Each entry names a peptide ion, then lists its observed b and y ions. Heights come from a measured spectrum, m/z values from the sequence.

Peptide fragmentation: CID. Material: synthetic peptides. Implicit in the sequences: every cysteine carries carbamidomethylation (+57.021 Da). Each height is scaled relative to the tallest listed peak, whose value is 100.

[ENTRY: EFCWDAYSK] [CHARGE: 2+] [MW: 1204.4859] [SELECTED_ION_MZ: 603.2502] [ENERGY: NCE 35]
mass intensity annotation
234.145 32 y2+
277.118 4 b2+
292.140 1 y5++
385.179 1 y6++
397.208 41 y3+
437.149 5 b3+
465.195 64 y7++
468.245 29 y4+
538.729 4 y8++
583.272 97 y5+
623.228 1 b4+
738.255 2 b5+
769.352 100 y6+
809.292 2 b6+
929.382 27 y7+
972.356 3 b7+
1059.388 2 b8+
1076.451 1 y8+
END

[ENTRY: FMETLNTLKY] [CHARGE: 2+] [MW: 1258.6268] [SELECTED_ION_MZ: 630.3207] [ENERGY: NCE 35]
mass intensity annotation
182.081 6 y1+
279.116 28 b2+
310.176 31 y2+
319.679 1 y5++
408.159 16 b3+
423.260 6 y3+
491.266 5 y8++
509.206 10 b4+
524.308 14 y4+
539.784 13 b9++
556.786 3 y9++
622.291 40 b5+
638.351 19 y5+
736.333 13 b6+
751.435 16 y6+
837.381 6 b7+
852.483 38 y7+
950.465 50 b8+
981.525 100 y8+
1078.560 36 b9+
1112.566 4 y9+
END

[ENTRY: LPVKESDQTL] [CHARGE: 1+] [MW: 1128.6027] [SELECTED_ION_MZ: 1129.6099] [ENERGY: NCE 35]
mass intensity annotation
361.208 1 y3+
438.307 12 b4+
476.235 1 y4+
563.267 1 y5+
567.350 14 b5+
654.382 11 b6+
692.310 2 y6+
769.409 100 b7+
820.405 57 y7+
897.468 76 b8+
919.473 12 y8+
998.515 99 b9+
1016.526 22 y9+
END

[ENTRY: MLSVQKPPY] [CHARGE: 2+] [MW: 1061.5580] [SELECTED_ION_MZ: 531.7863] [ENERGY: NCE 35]
mass intensity annotation
182.081 1 y1+
245.132 24 b2+
279.134 6 y2+
316.674 2 y5++
332.164 9 b3+
344.197 1 b6++
366.208 2 y6++
376.187 22 y3+
409.724 13 y7++
431.232 8 b4+
441.249 4 b8++
466.266 13 y8++
504.282 34 y4+
559.291 11 b5+
632.340 47 y5+
687.386 15 b6+
731.409 14 y6+
784.439 3 b7+
818.441 100 y7+
881.491 1 b8+
931.525 6 y8+
END